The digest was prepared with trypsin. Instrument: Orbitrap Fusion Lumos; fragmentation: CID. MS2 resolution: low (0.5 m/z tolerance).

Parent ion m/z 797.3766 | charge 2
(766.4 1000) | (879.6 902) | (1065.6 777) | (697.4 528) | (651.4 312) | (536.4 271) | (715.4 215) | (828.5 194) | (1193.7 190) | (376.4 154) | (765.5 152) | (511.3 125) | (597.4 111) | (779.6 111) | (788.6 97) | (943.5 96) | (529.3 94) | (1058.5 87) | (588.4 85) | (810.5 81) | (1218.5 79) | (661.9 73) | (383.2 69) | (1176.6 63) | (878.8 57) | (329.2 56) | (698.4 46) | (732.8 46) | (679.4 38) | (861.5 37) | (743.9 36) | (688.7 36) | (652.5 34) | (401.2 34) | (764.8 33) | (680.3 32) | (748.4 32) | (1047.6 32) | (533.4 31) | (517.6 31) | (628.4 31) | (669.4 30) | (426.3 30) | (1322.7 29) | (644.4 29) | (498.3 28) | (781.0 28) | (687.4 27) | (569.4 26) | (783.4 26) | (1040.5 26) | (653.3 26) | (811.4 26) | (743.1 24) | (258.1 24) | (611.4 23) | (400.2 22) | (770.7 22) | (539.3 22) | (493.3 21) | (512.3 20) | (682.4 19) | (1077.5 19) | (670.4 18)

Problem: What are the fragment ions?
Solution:
m/z 376.4: y(1)
m/z 383.2: b(4)-H2O
m/z 401.2: b(4)
m/z 511.3: b(5)-H2O
m/z 529.3: b(5)
m/z 533.4: y(6)^2
m/z 536.4: y(2)
m/z 588.4: y(7)-H2O^2
m/z 597.4: y(7)^2
m/z 651.4: y(3)
m/z 652.5: y(3) isotope
m/z 661.9: y(8)^2
m/z 687.4: a(6)
m/z 697.4: y(9)^2
m/z 715.4: b(6)
m/z 748.4: y(4)-H2O
m/z 766.4: y(4)
m/z 788.6: parent-H2O^2
m/z 810.5: b(7)-H2O
m/z 828.5: b(7)
m/z 861.5: y(5)-H2O
m/z 879.6: y(5)
m/z 943.5: b(8)
m/z 1040.5: b(9)-H2O
m/z 1047.6: y(6)-H2O
m/z 1058.5: b(9)
m/z 1065.6: y(6)
m/z 1176.6: y(7)-NH3
m/z 1193.7: y(7)
m/z 1218.5: b(10)
m/z 1322.7: y(8)

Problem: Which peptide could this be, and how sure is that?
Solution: EAAEQWLDDC[Carbamidomethyl]K[TMT6plex]
Confidence: 0.99
Competing matches: nothing close